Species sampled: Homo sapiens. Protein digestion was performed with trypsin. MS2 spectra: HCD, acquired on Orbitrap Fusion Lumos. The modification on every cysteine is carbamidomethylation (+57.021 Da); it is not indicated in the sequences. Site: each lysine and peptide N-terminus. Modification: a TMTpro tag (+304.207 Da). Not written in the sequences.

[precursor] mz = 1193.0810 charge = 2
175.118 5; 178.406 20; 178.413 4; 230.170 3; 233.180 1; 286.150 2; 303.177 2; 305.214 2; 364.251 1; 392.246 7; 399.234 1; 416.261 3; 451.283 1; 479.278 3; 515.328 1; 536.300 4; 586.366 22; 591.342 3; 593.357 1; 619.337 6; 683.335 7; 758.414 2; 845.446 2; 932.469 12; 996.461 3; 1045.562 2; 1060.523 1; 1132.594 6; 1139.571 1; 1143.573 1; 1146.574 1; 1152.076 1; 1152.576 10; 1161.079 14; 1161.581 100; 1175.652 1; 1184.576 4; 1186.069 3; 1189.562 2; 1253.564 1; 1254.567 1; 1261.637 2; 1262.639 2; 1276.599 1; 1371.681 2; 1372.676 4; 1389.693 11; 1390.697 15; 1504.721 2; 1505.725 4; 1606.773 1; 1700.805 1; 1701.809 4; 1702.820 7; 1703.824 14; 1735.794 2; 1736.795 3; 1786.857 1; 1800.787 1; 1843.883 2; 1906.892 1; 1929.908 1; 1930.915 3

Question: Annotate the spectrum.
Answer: y1 +R 175.118 | y2 +Q 303.177 | y3 +L 416.261 | y4 +V 515.328 | y5 +A 586.366 | y7 +GD 758.414 | y8 +S 845.446 | y9 +S 932.469 | y10 +L 1045.562 | y11 +S 1132.594 | y12 +E 1261.637 | y13 +Q 1389.693 | y14 +D 1504.721 | y16 +PT 1702.820 | y18 +GM[Oxidation] 1906.892 | b1 +S 392.246 | b2 +S 479.278 | b3 +G 536.300 | b4 +M[Oxidation] 683.335 | b7 +PTD 996.461 | b9 +QE 1253.564 | y2-NH3 286.150 | y3-NH3 399.234 | y13-H2O 1371.681 | y13-NH3 1372.676 | y19-CH4SO 1929.908 | b4-CH4SO 619.337 | b8-CH4SO 1060.523 | b9-CH4SO 1189.562 | b10-CH4SO 1276.599 | b15-CH4SO 1735.794 | a1 364.251 | a2 451.283 | precursor-CH4SO 2+ 1161.079 | intact tag 305.214 | b9 iso1 1254.567 | y12 iso1 1262.639 | y13 iso1 1390.697 | y16 iso1 1703.824 | b15-CH4SO iso1 1736.795

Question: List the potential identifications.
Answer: SSGM[Oxidation]PTDQESLSSGDAVLQR
Reliability: secure

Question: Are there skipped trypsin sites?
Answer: No site was missed.

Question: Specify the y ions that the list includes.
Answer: y1, y2, y3, y4, y5, y7, y8, y9, y10, y11, y12, y13, y14, y16 and y18.

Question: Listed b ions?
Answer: b1, b2, b3, b4, b7 and b9.

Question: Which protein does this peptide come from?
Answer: A-kinase anchor protein 13 (AKAP13, Q12802), residues 429 to 448.